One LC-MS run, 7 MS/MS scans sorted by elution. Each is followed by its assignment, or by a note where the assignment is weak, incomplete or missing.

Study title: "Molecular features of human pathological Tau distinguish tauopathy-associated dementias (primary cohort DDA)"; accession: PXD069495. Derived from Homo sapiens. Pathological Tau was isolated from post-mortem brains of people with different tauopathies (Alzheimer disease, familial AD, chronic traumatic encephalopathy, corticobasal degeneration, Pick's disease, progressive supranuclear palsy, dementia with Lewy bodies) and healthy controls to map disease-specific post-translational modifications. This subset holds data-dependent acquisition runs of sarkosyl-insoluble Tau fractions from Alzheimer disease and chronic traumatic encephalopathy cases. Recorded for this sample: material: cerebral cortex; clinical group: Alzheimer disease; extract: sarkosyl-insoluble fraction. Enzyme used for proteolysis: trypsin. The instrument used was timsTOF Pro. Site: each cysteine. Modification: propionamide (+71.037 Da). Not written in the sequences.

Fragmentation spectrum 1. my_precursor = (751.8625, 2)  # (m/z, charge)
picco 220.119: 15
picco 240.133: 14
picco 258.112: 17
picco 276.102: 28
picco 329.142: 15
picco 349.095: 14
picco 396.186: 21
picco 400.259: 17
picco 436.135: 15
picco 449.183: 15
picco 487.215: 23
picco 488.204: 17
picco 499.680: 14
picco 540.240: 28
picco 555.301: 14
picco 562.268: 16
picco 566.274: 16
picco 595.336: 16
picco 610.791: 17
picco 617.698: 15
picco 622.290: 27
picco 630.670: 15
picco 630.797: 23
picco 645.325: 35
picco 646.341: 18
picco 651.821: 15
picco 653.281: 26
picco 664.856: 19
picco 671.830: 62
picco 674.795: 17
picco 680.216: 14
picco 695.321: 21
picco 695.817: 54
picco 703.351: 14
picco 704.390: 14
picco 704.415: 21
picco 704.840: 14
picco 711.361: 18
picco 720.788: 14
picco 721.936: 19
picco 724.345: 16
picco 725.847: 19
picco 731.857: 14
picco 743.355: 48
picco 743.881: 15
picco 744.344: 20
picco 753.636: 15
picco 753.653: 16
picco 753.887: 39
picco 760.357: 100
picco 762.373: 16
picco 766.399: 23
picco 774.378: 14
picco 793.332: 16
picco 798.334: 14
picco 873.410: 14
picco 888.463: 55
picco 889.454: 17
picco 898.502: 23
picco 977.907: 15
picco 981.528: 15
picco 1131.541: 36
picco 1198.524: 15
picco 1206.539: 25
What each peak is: y6 (645.325) | y7 (760.357) | y8 (888.463) | y10 (1131.541) | y10++ (566.274) | y11++ (630.797) | y12++ (695.321) | b6 (743.355) | y11-NH3++ (622.290) | internal-N[Deamidated]QKD (487.215)
Peptide call: IEEN[Deamidated]QKDAENVGR
Match confidence: 60%
Competing matches: IEENQ[Deamidated]KDAENVGR (40%)
The doubt is over which residue is modified.

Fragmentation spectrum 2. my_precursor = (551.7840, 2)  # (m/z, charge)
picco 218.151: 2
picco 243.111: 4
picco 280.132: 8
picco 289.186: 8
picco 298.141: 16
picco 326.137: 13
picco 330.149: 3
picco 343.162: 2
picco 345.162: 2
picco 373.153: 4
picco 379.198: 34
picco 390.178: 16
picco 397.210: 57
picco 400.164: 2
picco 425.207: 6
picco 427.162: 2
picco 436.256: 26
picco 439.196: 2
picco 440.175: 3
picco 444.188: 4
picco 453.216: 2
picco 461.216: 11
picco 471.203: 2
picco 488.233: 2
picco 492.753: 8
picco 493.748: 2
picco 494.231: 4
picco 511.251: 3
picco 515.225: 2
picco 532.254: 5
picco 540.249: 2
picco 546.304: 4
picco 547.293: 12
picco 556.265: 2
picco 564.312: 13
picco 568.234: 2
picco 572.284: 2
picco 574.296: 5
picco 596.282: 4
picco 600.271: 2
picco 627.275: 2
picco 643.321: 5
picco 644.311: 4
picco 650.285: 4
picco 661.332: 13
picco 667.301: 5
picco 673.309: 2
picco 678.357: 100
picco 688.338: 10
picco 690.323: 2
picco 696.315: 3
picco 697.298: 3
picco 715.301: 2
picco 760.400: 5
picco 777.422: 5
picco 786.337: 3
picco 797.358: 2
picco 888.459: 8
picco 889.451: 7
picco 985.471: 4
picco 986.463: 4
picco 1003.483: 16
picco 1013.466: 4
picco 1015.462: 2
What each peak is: y2 (218.151) | y3 (289.186) | y4 (436.256) | y5 (564.312) | y6 (678.357) | y7 (777.422) | y9 (1003.483) | b3 (326.137) | b4 (425.207) | b6 (667.301) | y5-NH3 (547.293) | y6-NH3 (661.332) | y7-NH3 (760.400) | y8-H2O (888.459) | y8-NH3 (889.451) | y9-H2O (985.471) | y9-NH3 (986.463) | b6-NH3 (650.285) | b7-NH3 (797.358) | a3 (298.141) | a4 (397.210) | internal-EVN (343.162) | internal-NQF (390.178) | internal-N[Ammonia-loss]EVN (440.175) | internal-NQFA (461.216)
Peptide call: VN[Ammonia-loss]EVNQFAAK
Match confidence: 70%
Competing matches: none

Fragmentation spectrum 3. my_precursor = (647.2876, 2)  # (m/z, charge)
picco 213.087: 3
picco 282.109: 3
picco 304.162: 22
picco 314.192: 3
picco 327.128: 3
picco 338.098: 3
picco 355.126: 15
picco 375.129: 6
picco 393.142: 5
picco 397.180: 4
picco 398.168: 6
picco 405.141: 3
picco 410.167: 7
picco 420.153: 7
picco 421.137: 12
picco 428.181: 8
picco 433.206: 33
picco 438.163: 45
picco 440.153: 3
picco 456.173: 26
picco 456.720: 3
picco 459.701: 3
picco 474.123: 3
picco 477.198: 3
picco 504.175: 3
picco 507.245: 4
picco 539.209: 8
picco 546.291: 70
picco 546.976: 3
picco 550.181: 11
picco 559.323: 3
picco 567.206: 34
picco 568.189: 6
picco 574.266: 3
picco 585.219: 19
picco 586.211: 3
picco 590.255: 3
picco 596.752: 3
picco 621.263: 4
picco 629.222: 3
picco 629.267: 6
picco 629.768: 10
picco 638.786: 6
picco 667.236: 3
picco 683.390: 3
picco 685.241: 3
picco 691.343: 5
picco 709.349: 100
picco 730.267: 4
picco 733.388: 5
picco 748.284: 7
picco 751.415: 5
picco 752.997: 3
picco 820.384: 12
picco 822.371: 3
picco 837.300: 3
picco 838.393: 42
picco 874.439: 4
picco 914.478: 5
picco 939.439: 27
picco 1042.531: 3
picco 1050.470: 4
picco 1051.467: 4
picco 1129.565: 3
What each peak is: y2 (304.162) | y3 (433.206) | y4 (546.291) | y5 (709.349) | y6 (838.393) | y7 (939.439) | b3 (355.126) | b4 (456.173) | b5 (585.219) | b6 (748.284) | y5-H2O (691.343) | y6-H2O (820.384) | y8-NH3 (1050.470) | b3-NH3 (338.098) | b4-H2O (438.163) | b5-H2O (567.206) | b5-NH3 (568.189) | b6-H2O (730.267) | a3 (327.128) | a4 (428.181) | internal-TEYL (507.245) | y8-NH3 isotope (1051.467)
Peptide call: [Glu->pyro-Glu]-EDQTEYLEER
Match confidence: 75%
Competing matches: none

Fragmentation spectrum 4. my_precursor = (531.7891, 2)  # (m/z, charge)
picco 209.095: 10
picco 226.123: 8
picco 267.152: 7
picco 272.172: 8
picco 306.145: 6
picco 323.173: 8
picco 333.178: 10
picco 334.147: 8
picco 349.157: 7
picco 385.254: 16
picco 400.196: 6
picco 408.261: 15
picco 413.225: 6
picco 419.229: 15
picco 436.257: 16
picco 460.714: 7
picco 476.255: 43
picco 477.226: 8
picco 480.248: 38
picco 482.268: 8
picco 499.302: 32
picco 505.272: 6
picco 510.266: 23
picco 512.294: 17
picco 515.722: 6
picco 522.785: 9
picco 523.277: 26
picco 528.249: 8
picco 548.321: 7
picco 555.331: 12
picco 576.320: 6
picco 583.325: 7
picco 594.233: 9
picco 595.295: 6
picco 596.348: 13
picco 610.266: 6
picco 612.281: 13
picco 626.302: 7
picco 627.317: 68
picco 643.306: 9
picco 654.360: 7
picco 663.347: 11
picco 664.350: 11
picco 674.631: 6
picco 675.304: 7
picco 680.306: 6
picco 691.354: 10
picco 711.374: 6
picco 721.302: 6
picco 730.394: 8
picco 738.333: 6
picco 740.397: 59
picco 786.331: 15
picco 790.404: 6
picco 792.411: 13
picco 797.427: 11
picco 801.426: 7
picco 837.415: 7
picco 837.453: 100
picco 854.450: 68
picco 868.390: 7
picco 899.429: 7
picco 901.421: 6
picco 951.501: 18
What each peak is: y3 (333.178) | y4 (480.248) | y5 (627.317) | y6 (740.397) | y7 (837.453) | y7++ (419.229) | b2 (226.123) | b3 (323.173) | b4 (436.257) | b5 (583.325) | b6 (730.394) | b7 (801.426) | b2-NH3 (209.095) | b3-NH3 (306.145) | b8-NH3 (899.429) | a4 (408.261) | a5 (555.331) | precursor-H2O++ (522.785) | precursor-NH3++ (523.277) | internal-PLFFA (576.320)
Peptide call: N[Ammonia-loss]KPLFFADK
Match confidence: 75%
Competing matches: none

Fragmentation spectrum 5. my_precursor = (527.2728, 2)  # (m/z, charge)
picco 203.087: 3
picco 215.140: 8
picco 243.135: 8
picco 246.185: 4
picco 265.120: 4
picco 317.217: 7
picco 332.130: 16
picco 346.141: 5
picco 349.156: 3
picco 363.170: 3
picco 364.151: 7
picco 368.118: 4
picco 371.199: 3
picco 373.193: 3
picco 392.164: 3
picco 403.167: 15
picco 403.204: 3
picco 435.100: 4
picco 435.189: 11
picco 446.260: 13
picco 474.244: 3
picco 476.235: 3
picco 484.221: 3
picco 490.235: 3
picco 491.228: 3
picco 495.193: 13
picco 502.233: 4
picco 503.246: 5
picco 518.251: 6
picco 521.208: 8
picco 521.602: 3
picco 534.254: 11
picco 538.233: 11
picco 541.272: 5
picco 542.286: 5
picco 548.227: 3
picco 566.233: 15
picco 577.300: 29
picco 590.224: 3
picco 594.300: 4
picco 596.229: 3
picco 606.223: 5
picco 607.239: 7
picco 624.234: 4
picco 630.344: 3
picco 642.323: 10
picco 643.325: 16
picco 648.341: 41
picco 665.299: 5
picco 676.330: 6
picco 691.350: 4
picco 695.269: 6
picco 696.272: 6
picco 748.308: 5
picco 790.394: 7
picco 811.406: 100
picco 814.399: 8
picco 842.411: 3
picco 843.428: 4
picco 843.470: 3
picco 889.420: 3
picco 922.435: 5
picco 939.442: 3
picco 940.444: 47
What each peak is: y2 (246.185) | y3 (317.217) | y4 (446.260) | y5 (577.300) | y6 (648.341) | y7 (811.406) | y8 (940.444) | b2 (243.135) | y8-H2O (922.435) | b8-H2O (889.420) | a2 (215.140) | internal-AME (332.130) | internal-EYA-H2O (346.141) | internal-EYA (364.151) | internal-AMEA (403.167) | internal-EYAM (495.193)
Peptide call: IEYAMEAVK
Match confidence: 99%
Competing matches: none
Modifications: none | Elemental formula: C47H76N10O15S | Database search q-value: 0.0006 | Specificity: one end was not made by the enzyme | Residues the ladder does not order: V8-K9

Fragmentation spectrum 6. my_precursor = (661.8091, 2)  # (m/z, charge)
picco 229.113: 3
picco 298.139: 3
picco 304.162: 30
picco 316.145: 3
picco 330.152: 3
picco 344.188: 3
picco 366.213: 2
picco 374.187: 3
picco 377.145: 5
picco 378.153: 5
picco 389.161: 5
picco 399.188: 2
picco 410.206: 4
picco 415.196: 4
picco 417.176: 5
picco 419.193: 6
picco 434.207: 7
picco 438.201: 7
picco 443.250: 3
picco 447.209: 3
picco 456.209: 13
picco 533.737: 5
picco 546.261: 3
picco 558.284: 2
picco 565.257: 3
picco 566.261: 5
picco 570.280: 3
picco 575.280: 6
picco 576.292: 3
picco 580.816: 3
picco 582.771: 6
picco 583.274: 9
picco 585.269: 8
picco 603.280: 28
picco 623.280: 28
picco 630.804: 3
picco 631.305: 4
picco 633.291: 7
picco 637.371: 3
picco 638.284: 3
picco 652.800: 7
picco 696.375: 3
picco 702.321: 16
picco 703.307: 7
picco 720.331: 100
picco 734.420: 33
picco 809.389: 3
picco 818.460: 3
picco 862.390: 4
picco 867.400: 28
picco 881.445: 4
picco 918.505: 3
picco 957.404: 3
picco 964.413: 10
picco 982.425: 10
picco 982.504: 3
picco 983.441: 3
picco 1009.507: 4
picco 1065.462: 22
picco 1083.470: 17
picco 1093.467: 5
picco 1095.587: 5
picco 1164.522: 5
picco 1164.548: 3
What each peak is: none made
Peptide call: no peptide assigned

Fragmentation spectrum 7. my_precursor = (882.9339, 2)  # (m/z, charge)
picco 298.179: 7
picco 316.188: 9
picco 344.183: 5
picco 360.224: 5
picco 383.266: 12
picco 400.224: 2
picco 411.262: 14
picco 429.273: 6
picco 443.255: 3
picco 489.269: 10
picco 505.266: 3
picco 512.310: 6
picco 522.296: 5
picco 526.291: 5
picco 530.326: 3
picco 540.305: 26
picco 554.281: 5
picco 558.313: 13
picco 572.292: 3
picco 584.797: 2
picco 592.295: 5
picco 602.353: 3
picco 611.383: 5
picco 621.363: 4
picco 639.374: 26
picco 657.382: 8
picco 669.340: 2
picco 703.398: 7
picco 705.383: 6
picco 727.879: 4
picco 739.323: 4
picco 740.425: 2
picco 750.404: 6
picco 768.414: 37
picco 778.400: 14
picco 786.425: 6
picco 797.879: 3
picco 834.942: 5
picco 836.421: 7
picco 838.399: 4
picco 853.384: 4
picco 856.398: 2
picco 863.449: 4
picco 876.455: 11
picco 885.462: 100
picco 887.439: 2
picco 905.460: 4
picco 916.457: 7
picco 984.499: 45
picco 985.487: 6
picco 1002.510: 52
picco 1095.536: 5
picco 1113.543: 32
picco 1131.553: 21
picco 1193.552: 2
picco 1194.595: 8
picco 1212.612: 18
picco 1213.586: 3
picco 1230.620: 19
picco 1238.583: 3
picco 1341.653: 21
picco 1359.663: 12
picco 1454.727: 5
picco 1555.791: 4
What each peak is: y5 (505.266) | y6 (592.295) | y7 (705.383) | y8 (836.421) | y11 (1238.583) | y15++ (797.879) | y16-H2O++ (838.399)
Peptide call: AVLDGADCIMLSGETAK
Match confidence: 80%
Competing matches: none